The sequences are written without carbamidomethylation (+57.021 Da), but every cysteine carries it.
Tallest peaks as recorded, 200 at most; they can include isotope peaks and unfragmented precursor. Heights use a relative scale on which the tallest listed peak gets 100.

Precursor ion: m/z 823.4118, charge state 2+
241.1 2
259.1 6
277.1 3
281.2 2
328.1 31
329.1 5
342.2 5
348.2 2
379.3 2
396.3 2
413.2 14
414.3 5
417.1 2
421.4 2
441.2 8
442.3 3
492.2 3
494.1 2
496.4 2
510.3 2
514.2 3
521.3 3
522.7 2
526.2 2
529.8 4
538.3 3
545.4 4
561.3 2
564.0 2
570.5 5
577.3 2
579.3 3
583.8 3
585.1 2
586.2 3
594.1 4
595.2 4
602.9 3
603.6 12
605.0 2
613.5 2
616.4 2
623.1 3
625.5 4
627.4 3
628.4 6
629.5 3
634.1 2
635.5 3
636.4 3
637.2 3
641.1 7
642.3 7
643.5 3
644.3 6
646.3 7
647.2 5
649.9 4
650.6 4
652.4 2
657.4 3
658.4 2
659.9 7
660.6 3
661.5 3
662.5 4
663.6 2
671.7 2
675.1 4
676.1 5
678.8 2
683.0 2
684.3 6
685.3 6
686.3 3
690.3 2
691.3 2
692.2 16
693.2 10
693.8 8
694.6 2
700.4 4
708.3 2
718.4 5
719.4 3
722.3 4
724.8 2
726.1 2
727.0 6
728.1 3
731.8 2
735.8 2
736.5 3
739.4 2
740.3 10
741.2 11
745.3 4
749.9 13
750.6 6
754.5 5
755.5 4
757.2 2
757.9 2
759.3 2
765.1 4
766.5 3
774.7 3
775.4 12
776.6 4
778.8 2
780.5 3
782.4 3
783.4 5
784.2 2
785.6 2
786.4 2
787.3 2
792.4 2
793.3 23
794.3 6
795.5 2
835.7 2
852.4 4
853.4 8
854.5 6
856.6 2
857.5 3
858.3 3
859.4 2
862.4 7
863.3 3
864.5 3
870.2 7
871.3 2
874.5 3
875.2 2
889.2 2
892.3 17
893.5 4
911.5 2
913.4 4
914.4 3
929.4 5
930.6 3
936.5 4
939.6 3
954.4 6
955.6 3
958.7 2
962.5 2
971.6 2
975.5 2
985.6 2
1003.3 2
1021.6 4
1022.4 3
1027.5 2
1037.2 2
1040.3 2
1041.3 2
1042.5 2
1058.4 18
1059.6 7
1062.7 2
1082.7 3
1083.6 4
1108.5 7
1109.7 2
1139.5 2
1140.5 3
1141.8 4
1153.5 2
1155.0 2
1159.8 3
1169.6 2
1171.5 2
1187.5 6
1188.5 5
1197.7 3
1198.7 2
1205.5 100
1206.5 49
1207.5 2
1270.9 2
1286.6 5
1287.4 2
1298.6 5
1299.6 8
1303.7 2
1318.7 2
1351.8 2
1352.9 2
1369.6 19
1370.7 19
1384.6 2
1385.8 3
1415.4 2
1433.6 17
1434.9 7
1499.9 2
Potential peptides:
- IVDLPSEVTKDTAEE (prob. 0.99)
Calculated monoisotopic mass: 1644.8094 Da
Precursor mass error: -0.2 ppm
Share of listed intensity explained: 39%
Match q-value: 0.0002
Precursor neutral mass: 1644.809 Da
Residues whose order the peaks leave open: I1-V2, S6-E7, K10-T12
Matched peaks:
277.1,y2
328.1,b3
413.2,a4
441.2,b4
442.3,b4+i
538.3,b5
603.6,y11^2
692.2,y6
749.9,b14^2
793.3,y7
794.3,y7+i
853.4,b8
892.3,y8
893.5,y8+i
954.4,b9
1108.5,y10
1109.7,y10+i
1187.5,y11-18
1205.5,y11
1206.5,y11+i
1298.6,b12
1369.6,b13
1370.7,b13+i
1433.6,y13

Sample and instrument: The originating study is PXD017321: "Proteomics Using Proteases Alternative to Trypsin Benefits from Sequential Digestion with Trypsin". Species sampled: Schizosaccharomyces pombe OY26. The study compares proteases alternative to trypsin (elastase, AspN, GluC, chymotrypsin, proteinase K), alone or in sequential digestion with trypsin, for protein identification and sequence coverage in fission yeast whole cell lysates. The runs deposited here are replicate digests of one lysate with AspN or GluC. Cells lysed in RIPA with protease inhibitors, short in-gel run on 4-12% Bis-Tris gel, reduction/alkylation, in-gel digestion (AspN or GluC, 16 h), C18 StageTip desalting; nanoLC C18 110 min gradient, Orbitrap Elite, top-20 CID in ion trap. Sample conditions: strain: oy26; material: whole cell lysate; extract: in-gel digest with GluC. Protease used: Glu-C. How were the spectra acquired? On LTQ Orbitrap Elite, using CID. Expect fragment mass errors of up to 0.5 m/z.